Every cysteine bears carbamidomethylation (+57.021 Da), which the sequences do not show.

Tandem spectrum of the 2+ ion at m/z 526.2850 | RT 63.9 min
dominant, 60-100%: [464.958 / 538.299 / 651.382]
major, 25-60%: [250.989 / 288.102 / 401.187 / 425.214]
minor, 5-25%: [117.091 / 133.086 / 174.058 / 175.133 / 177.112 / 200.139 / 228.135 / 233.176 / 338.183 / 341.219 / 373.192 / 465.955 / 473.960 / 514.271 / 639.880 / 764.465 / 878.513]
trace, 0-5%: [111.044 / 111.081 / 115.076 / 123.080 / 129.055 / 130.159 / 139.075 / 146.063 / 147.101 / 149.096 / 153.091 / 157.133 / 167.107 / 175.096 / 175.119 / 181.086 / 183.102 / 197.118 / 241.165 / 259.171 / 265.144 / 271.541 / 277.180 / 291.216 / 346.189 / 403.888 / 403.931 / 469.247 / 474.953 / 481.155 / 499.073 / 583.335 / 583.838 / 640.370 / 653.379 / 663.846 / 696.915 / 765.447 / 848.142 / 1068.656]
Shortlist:
1. [Acetyl]-MNLLLSYR - 0.99
Modifications: acetylation on the N-terminus
Precursor mass error: +2.1 ppm
Matched intensity: 54%
Bonds covered: 7 of 7
From protein: Mitogen-activated protein kinase kinase kinase 6 (MAP3K6, O95382)
Residues: 278-285
Taxon: Homo sapiens
Order taken from the database: none
Annotated peaks: 146.063 -> a1, 174.058 -> b1, 175.119 -> y1, 200.139 -> internal NL-28, 228.135 -> internal NL, 288.102 -> b2, 338.183 -> y2, 341.219 -> internal NLL, 373.192 -> a3, 401.187 -> b3, 425.214 -> y3, 514.271 -> b4, 538.299 -> y4, 651.382 -> y5, 764.465 -> y6, 878.513 -> y7

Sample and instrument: The sample originates from Homo sapiens. Fragmentation by HCD.